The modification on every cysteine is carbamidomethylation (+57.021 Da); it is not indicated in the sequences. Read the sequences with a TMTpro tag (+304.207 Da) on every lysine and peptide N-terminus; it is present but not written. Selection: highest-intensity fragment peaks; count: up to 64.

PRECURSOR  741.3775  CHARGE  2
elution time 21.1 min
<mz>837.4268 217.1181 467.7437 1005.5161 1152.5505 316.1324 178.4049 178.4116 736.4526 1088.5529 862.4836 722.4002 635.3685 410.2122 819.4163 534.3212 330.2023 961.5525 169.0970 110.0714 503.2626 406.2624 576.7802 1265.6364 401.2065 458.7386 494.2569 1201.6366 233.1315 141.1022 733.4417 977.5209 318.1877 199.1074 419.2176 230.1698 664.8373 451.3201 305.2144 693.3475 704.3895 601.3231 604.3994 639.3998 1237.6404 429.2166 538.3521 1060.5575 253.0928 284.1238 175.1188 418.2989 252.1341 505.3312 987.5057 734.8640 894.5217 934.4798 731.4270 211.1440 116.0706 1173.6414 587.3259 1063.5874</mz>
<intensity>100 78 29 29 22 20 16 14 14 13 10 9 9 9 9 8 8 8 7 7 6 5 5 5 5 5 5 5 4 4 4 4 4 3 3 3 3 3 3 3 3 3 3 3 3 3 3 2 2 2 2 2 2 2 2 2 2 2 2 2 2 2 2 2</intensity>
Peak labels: [(217.1181, "y2 +PT"), (330.2023, "y3 +L"), (406.2624, "b1 +T"), (534.3212, "b2 +Q"), (635.3685, "b3 +T"), (722.4002, "b4 +S"), (837.4268, "b5 +D"), (934.4798, "b6 +P"), (1005.5161, "b7 +A"), (1152.5505, "b8 +M[Oxidation]"), (1265.6364, "b9 +L"), (199.1074, "y2-H2O"), (704.3895, "b4-H2O"), (819.4163, "b5-H2O"), (987.5057, "b7-H2O"), (1088.5529, "b8-CH4SO"), (1201.6366, "b9-CH4SO"), (977.5209, "a7"), (1237.6404, "a9"), (141.1022, "int(PA-CO)"), (169.0970, "int(PA)"), (211.1440, "int(LP)"), (284.1238, "int(DPA)"), (316.1324, "int(PAM[Oxidation])"), (429.2166, "int(PAM[Oxidation]L)"), (305.2144, "whole tag")]
Putative peptide: TQTSDPAM[Oxidation]LPT [very high]
Elemental formula: C56[13C]7H105N13[15N]2O23S
Monoisotopic mass: 1480.7404 Da
Error: +0.0 ppm
From protein: D-3-phosphoglycerate dehydrogenase (PHGDH, O43175)
Precursor neutral mass: 1480.740 Da
Peptide ends: one end was not made by the enzyme
Stretches of unproven order: P10-T11

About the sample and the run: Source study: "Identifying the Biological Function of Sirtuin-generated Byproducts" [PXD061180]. Species sampled: Homo sapiens. Experimental condition: strain: HCT116; material: cell lysate; extract: soluble fraction after 48-58 °C heat gradient; multiplexed treatments: water control, O-acetyl-ADP-ribose, ADP-ribose, nicotinamide, NAD, AMP (1 mM each). The protease used was trypsin. Spectra were acquired by HCD fragmentation; the instrument was Orbitrap Fusion Lumos.